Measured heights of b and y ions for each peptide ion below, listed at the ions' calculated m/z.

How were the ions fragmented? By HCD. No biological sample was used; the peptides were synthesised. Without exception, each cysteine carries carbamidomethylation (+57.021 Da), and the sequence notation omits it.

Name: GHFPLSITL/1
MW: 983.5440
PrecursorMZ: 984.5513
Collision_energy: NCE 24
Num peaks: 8
195.0876 35 b2
342.1561 245 b3
552.2929 145 b5
639.3250 142 b6
643.4025 999 y6
752.4090 740 b7
790.4709 468 y7
853.4567 306 b8

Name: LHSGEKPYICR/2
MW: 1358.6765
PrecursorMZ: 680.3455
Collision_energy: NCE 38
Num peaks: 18
175.1190 199 y1
251.1503 999 b2
335.1496 62 y2
338.1823 130 b3
418.7260 17 y6++
448.2337 31 y3
511.7580 18 y8++
524.2463 30 b5
555.2740 63 y9++
611.2970 42 y4
623.8035 195 y10++
652.3413 21 b6
708.3497 609 y5
836.4447 270 y6
965.4873 62 y7
1022.5088 341 y8
1109.5408 980 y9
1246.5997 17 y10

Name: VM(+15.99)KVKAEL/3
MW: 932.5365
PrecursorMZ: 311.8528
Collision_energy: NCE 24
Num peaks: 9
132.1019 520 y1
247.1111 114 b2
337.2069 146 b6++
375.2061 147 b3
401.7282 999 b7++
417.7413 608 y7++
460.2766 63 y4
474.2745 107 b4
559.3450 128 y5

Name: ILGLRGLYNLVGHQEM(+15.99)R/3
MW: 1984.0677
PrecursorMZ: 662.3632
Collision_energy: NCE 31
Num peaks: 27
175.1190 97 y1
227.1754 156 b2
284.1969 20 b3
322.1544 106 y2
358.6609 285 y5++
387.1716 289 y6++
436.7058 187 y7++
451.1969 59 y3
493.2478 69 y8++
500.8005 366 b9++
557.3426 177 b10++
579.2555 259 y4
703.9170 89 b13++
716.3145 169 y5
723.4875 108 b7
767.9463 120 b14++
773.3359 999 y6
832.4676 198 b15++
872.4043 296 y7
879.9570 236 y15++
886.5509 193 b8
936.4991 172 y16++
985.4884 53 y8
1000.5938 846 b9
1113.6779 451 b10
1212.7463 148 b11
1269.7678 180 b12

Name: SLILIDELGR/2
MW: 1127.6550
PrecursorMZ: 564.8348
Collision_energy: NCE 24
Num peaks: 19
175.1190 20 y1
201.1234 545 b2
232.1404 72 y2
314.2074 648 b3
345.2245 50 y3
351.6927 12 y6++
408.2347 27 y7++
427.2915 288 b4
464.7767 307 y8++
474.2671 87 y4
521.3188 11 y9++
540.3755 69 b5
589.2940 560 y5
655.4025 8 b6
702.3781 884 y6
784.4451 25 b7
815.4622 999 y7
897.5292 9 b8
928.5462 418 y8

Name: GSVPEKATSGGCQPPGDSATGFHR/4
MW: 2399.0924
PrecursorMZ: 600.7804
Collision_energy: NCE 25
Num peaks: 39
145.0608 2 b2
175.1190 21 y1
244.1292 8 b3
258.6375 11 y4++
309.1613 36 y5++
312.1779 12 y2
341.1819 6 b4
344.6799 11 y6++
348.8334 7 y10+++
381.1844 126 y11+++
388.1959 23 y7++
445.7094 5 y8++
477.2141 14 y13+++
486.2433 11 b11++
515.2284 34 y15+++
516.2678 54 y4
522.7465 127 y10++
544.2391 7 y16+++
566.2586 25 b12++
571.2729 999 y11++
617.3154 70 y5
630.2879 45 b13++
635.3022 22 y12++
687.3132 74 y20+++
688.3525 18 y6
715.3175 7 y13++
719.6641 34 y21+++
742.6675 12 b23+++
772.3390 13 y15++
775.3846 32 y7
815.8550 16 y16++
890.4115 10 y8
914.4578 8 b10
947.4330 17 y9
971.4792 11 b11
1044.4857 62 y10
1131.5099 14 b12
1141.5385 47 y11
1259.5685 19 b13

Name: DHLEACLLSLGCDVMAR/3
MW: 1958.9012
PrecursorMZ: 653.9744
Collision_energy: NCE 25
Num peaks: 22
175.1190 42 y1
246.1561 29 y2
363.6474 36 b6++
366.1772 32 b3
376.1649 26 y6++
377.1966 48 y3
404.6757 30 y7++
420.1895 140 b7++
461.2177 87 y8++
476.2650 42 y4
476.7315 152 b8++
520.2475 197 b9++
561.2758 26 y10++
591.2919 142 y5
726.2875 227 b6
751.3226 294 y6
808.3440 999 y7
839.3716 420 b7
921.4281 181 y8
952.4557 232 b8
1008.4601 440 y9
1039.4877 172 b9

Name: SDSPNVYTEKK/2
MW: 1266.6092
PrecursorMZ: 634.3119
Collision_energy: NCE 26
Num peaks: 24
147.1128 53 y1
203.0663 194 b2
275.2078 104 y2
290.0983 115 b3
387.1510 10 b4
404.2504 25 y3
441.2400 20 y7++
489.7664 639 y8++
501.1940 25 b5
505.2980 82 y4
533.2824 999 y9++
561.2591 6 b10++
590.7958 59 y10++
600.2624 62 b6
668.3614 212 y5
763.3257 27 b7
767.4298 55 y6
864.3734 9 b8
881.4727 74 y7
978.5255 311 y8
993.4160 24 b9
1065.5575 90 y9
1121.5110 11 b10
1180.5845 8 y10

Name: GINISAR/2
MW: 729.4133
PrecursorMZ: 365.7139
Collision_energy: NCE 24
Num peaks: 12
171.1128 176 b2
175.1190 43 y1
223.6397 3 y4++
246.1561 30 y2
280.6612 14 y5++
285.1557 111 b3
333.1881 332 y3
337.2032 6 y6++
398.2398 5 b4
446.2722 197 y4
485.2718 1 b5
560.3151 999 y5

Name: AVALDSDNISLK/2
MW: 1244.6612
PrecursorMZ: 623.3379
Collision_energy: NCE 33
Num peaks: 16
147.1128 95 y1
171.1128 826 b2
242.1499 710 b3
260.1969 54 y2
347.2289 324 y3
355.2340 26 b4
460.3130 73 y4
470.2609 8 b5
574.3559 158 y5
689.3828 88 y6
776.4149 399 y7
786.3629 16 b8
891.4418 999 y8
899.4469 12 b9
1004.5259 396 y9
1075.5630 651 y10

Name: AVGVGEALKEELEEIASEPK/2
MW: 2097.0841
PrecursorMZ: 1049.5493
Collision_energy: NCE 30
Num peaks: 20
147.1128 96 y1
228.1343 139 b3
244.1656 999 y2
460.2402 182 y4
531.2773 180 y5
584.3038 174 b7
727.8723 219 b14++
773.4039 118 y7
886.4517 241 y16++
902.4465 136 y8
935.9858 114 y17++
964.4966 636 y18++
1014.0308 112 y19++
1015.5306 128 y9
1144.5732 144 y10
1273.6158 337 y11
1401.7108 227 y12
1454.7373 138 b14
1585.8319 155 y14
1854.9331 180 b18